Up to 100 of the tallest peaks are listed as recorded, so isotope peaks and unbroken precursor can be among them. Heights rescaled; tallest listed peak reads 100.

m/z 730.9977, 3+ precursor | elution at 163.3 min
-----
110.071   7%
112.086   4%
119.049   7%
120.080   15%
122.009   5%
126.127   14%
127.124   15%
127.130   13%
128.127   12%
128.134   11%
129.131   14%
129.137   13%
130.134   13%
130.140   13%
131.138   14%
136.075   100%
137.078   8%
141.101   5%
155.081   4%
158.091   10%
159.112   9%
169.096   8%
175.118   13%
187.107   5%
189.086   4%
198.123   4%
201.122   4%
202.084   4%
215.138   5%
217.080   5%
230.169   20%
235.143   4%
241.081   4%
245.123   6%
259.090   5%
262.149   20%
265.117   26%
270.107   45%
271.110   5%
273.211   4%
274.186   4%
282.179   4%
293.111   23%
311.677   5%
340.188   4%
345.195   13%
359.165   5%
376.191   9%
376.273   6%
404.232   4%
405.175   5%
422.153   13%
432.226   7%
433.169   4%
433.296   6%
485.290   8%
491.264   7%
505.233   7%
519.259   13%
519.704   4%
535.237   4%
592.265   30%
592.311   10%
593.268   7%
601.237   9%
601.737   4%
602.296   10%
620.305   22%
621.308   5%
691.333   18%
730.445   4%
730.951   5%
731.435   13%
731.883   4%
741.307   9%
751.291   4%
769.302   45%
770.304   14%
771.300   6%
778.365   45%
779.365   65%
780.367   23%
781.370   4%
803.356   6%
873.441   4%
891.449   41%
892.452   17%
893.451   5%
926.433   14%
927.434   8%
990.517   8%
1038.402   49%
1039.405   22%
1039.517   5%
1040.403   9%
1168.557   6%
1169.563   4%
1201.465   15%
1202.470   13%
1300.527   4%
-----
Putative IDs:
* [TMT6plex]-DSSTC[Methylthio]PGDYVLSVSENSR: 99%
Chemical formula: C86[13C]4H144N23[15N]O35S2; Precursor error: -2.7 ppm; Matched intensity: 71%; Backbone bonds with an ion: 15 of 17; Observed mass: 2189.971 Da; Stretches of unproven order: P6-D8
Peaks accounted for:
ion	m/z
imm R-NH3	112.086
reporter	126.127
reporter	127.124
reporter	127.130
reporter	128.127
reporter	128.134
reporter	129.131
reporter	129.137
reporter	130.134
reporter	130.140
reporter	131.138
imm Y	136.075
imm Y isotope	137.078
internal PG	155.081
y(1)-NH3	158.091
internal SV-CO	159.112
internal SV-H2O	169.096
y(1)	175.118
internal SV	187.107
internal ST	189.086
internal LS	201.122
internal SE	217.080
cleaved tag	230.169
y(2)-NH3	245.123
y(2)	262.149
internal PGD	270.107
internal PGD isotope	271.110
b(1)	345.195
y(3)-NH3	359.165
y(3)	376.191
a(2)	404.232
b(2)	432.226
internal PGDY	433.169
a(3)	491.264
y(4)	505.233
b(3)	519.259
y(5)	592.265
a(4)	592.311
y(5) isotope	593.268
b(4)-H2O	602.296
b(4)	620.305
b(4) isotope	621.308
y(6)	691.333
a(5)	741.307
b(5)-H2O	751.291
b(5)	769.302
b(5) isotope	770.304
b(5) 2nd isotope	771.300
y(7)	778.365
y(8)-H2O	873.441
y(8)	891.449
y(8) isotope	892.452
y(8) 2nd isotope	893.451
y(9)	990.517
b(8)	1038.402
b(8) isotope	1039.405
b(8) 2nd isotope	1040.403
b(9)	1201.465
b(9) isotope	1202.470
b(10)	1300.527

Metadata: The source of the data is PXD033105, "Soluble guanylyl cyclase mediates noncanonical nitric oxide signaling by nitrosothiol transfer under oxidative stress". Species listed for the study: Mus musculus and Rattus norvegicus. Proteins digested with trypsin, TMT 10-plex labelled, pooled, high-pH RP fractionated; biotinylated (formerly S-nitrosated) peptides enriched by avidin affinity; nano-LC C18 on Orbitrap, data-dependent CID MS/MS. Protease: trypsin. Data acquired on Q Exactive HF.